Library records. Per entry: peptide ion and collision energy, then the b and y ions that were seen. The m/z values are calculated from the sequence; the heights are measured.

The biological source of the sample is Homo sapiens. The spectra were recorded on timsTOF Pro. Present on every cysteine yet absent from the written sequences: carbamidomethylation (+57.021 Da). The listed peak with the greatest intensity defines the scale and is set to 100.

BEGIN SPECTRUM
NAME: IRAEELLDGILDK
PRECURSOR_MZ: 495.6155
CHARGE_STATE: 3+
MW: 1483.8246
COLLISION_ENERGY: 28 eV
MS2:
262.140|84.6 [y(2)] 375.224|59.4 [y(3)] 470.272|34.3 [b(4)] 488.308|44.0 [y(4)] 545.329|49.7 [y(5)] 599.315|54.8 [b(5)]
660.356|100.0 [y(6)] 712.399|69.7 [b(6)] 773.440|33.7 [y(7)] 886.524|51.4 [y(8)]
END SPECTRUM

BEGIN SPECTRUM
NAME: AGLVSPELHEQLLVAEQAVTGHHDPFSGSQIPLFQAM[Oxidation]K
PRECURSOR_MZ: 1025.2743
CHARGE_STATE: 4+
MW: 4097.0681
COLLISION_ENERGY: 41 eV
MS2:
428.250|35.7 [b(5)] 493.244|28.6 [y(4)] 743.917|48.2 [b(14)(2+)] 753.396|21.4 [y(6)] 783.903|38.4 [y(14)(2+)] 841.416|29.5 [y(15)(2+)]
843.957|50.0 [b(16)(2+)] 850.449|5.4 [y(7)] 904.489|32.2 [b(9)] 907.986|100.0 [b(17)(2+)] 963.533|31.7 [y(8)] 1387.758|16.5 [b(13)]
1469.746|13.0 [y(13)]
END SPECTRUM

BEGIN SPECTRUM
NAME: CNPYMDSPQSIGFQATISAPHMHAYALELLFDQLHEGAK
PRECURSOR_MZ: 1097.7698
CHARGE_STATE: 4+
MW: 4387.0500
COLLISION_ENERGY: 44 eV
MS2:
372.134|42.0 [b(3)] 535.197|50.4 [b(4)] 541.273|78.2 [y(5)] 635.843|76.5 [y(11)(2+)] 654.357|17.7 [y(6)] 666.237|53.8 [b(5)]
781.264|55.5 [b(6)] 868.296|60.5 [b(7)] 1044.511|100.0 [y(9)] 1093.408|28.6 [b(9)] 1157.595|53.8 [y(10)] 1239.615|52.9 [y(22)(2+)]
1296.157|82.4 [y(23)(2+)] 1346.681|41.2 [y(24)(2+)] 1350.545|34.4 [b(12)]
END SPECTRUM

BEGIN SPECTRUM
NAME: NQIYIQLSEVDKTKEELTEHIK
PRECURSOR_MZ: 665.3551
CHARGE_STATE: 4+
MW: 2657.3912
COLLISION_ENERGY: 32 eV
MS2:
243.109|79.3 [b(2)] 356.193|67.2 [b(3)] 397.256|60.3 [y(3)] 519.256|11.1 [b(4)] 614.333|100.0 [y(10)(2+)] 627.346|60.3 [y(5)]
632.340|61.4 [b(5)] 678.380|45.5 [y(11)(2+)] 740.430|28.1 [y(6)] 760.399|24.3 [b(6)] 785.428|50.2 [y(13)(2+)] 849.949|35.4 [y(14)(2+)]
869.473|41.3 [y(7)] 893.465|28.1 [y(15)(2+)] 950.007|47.6 [y(16)(2+)] 998.515|36.0 [y(8)] 1014.036|51.9 [y(17)(2+)] 1016.534|54.0 [b(17)(2+)]
1070.578|30.7 [y(18)(2+)] 1126.610|33.9 [y(9)] 1227.658|23.3 [y(10)]
END SPECTRUM

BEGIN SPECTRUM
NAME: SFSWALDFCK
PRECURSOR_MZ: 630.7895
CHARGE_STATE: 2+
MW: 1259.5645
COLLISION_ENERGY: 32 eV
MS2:
307.143|100.0 [y(2)] 454.212|90.3 [y(3)] 569.239|72.6 [y(4)] 682.323|94.7 [y(5)] 692.340|62.0 [b(6)] 753.360|73.4 [y(6)]
939.439|41.6 [y(7)] 1026.471|8.0 [y(8)]
END SPECTRUM

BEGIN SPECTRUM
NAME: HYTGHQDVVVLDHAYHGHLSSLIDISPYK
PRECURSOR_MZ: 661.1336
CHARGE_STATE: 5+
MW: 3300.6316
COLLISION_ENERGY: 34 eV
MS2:
310.176|73.2 [y(2)] 402.177|53.0 [b(3)] 407.229|63.7 [y(3)] 459.199|47.6 [b(4)] 469.709|64.3 [b(8)(2+)] 494.261|86.9 [y(4)]
568.778|73.8 [b(10)(2+)] 596.258|48.8 [b(5)] 607.345|44.7 [y(5)] 618.348|15.5 [y(11)(2+)] 625.320|67.3 [b(11)(2+)] 722.372|88.1 [y(6)]
724.316|37.5 [b(6)] 751.363|61.3 [b(13)(2+)] 783.917|67.9 [y(14)(2+)] 835.456|35.7 [y(7)] 865.449|44.7 [y(15)(2+)] 936.942|100.0 [b(16)(2+)]
938.411|53.0 [b(8)] 948.540|35.1 [y(8)] 1035.572|35.7 [y(9)] 1037.480|54.8 [b(9)] 1122.604|20.2 [y(10)] 1134.041|48.2 [b(20)(2+)]
1136.548|17.9 [b(10)] 1177.557|30.3 [b(21)(2+)] 1235.688|28.6 [y(11)]
END SPECTRUM

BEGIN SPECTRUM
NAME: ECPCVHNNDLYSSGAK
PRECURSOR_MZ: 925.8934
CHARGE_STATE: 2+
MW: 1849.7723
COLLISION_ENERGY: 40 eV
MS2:
290.081|100.0 [b(2)] 547.164|58.9 [b(4)] 612.299|60.7 [y(6)] 646.232|44.8 [b(5)] 783.291|41.1 [b(6)] 1068.496|69.1 [y(10)]
1126.404|67.3 [b(9)] 1205.555|85.1 [y(11)] 1489.583|58.0 [b(12)]
END SPECTRUM

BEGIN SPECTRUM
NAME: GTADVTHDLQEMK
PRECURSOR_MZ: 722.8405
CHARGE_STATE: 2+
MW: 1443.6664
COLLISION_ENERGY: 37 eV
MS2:
278.153|87.9 [y(2)] 345.140|47.4 [b(4)] 444.209|17.2 [b(5)] 535.254|33.6 [y(4)] 648.339|79.3 [y(5)] 682.315|57.8 [b(7)]
763.365|80.2 [y(6)] 797.342|79.3 [b(8)] 900.424|100.0 [y(7)] 910.427|63.8 [b(9)] 1001.472|37.9 [y(8)] 1038.485|50.9 [b(10)]
1100.541|63.8 [y(9)] 1167.528|62.9 [b(11)] 1215.567|54.3 [y(10)] 1286.604|62.1 [y(11)] 1298.568|51.7 [b(12)]
END SPECTRUM

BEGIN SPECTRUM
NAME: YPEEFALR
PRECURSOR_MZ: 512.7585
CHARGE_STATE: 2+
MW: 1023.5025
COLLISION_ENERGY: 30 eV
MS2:
359.240|40.3 [y(3)] 506.309|31.3 [y(4)] 635.351|70.8 [y(5)] 666.277|40.8 [b(5)] 764.394|100.0 [y(6)] 861.446|61.8 [y(7)]
END SPECTRUM

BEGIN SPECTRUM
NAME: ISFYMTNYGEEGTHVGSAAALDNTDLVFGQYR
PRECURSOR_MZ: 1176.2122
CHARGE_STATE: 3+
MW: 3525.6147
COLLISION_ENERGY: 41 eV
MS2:
338.182|100.0 [y(2)] 511.255|39.4 [b(4)] 523.262|73.9 [y(4)] 664.318|47.9 [y(11)(2+)] 670.331|42.3 [y(5)] 769.399|42.3 [y(6)]
857.386|30.3 [b(7)] 865.380|68.3 [b(15)(2+)] 972.925|59.1 [b(18)(2+)] 997.510|30.3 [y(8)] 1043.962|35.9 [b(20)(2+)] 1096.540|62.0 [y(21)(2+)]
1098.558|49.3 [y(9)] 1100.504|40.8 [b(21)(2+)] 1254.094|64.8 [y(24)(2+)] 1335.625|71.1 [y(25)(2+)] 1392.647|32.4 [y(26)(2+)] 1443.170|55.6 [y(27)(2+)]
1511.749|31.7 [y(13)]
END SPECTRUM

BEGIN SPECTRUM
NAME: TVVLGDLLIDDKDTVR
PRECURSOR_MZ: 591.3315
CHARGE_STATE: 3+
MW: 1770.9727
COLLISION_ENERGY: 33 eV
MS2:
300.192|33.5 [b(3)] 367.196|35.7 [y(6)(2+)] 470.297|49.7 [b(5)] 481.251|67.0 [y(8)(2+)] 490.262|41.6 [y(4)] 537.793|38.9 [y(9)(2+)]
594.335|56.7 [y(10)(2+)] 618.357|76.8 [y(5)] 680.359|62.7 [y(12)(2+)] 698.408|62.2 [b(7)] 733.384|100.0 [y(6)] 736.901|74.1 [y(13)(2+)]
786.436|53.5 [y(14)(2+)] 848.411|59.5 [y(7)] 961.495|63.2 [y(8)] 1074.579|41.6 [y(9)] 1359.711|27.0 [y(12)]
END SPECTRUM